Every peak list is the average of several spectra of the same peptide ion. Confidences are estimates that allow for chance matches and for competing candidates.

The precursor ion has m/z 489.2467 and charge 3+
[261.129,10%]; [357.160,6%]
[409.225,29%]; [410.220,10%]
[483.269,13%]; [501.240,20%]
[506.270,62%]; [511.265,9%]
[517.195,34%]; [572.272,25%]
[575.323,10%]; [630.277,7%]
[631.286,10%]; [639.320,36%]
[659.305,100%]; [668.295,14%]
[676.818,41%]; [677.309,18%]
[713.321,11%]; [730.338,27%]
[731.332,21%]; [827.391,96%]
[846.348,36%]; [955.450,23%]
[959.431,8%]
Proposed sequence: IM(ox)LHQPASAYYR (firm)
Modifications: oxidation on M2
Elemental formula: C66H100N18O18S
Calculated mass: 1464.7184 Da
Share of listed intensity explained: 71%
Protein match: ATP-dependent Clp protease proteolytic subunit (clpP, P26567)
Peak labels:
- b2, 261.13
- y6-NH3(2+), 357.16
- a4, 483.27
- y3, 501.24
- b4, 511.27
- y4, 572.27
- b5-CH4SO, 575.32
- b5, 639.32
- y5, 659.31
- y11-NH3(2+), 668.30
- y11(2+), 676.82
- y11(2+) isotope, 677.31
- y6-NH3, 713.32
- y6, 730.34
- y6 isotope, 731.33
- y7, 827.39
- y8, 955.45

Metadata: In terms of species, the sample is from Zea mays. Ion dissociation was performed by CID.